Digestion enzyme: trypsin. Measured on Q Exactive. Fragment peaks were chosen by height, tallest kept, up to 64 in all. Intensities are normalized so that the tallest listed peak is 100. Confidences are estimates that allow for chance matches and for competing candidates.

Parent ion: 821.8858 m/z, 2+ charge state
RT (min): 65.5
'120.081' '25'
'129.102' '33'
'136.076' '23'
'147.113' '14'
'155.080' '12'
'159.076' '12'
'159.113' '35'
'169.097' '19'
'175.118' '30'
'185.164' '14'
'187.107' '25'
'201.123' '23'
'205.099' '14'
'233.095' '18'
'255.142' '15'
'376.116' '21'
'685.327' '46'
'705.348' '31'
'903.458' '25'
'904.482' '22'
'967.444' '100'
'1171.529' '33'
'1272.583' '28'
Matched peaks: 175.118 (y(1)); 705.348 (y(6)); 967.444 (y(8)); 1171.529 (y(10)); 1272.583 (y(11)); 685.327 (y(12)++); 187.107 (b(2)); 169.097 (b(2)-H2O); 159.113 (a(2)); 159.076 (internal TG); 120.081 (imm. F)
Match: SVSPTGFFDSESQVR
Est. probability: 99%
Elemental formula: C71H107N19O26; Precursor mass error: -3.9 ppm; Backbone bonds with an ion: 7 of 14; Order taken from the database: S1-V2, G6-F7, F8-D9, S10-V14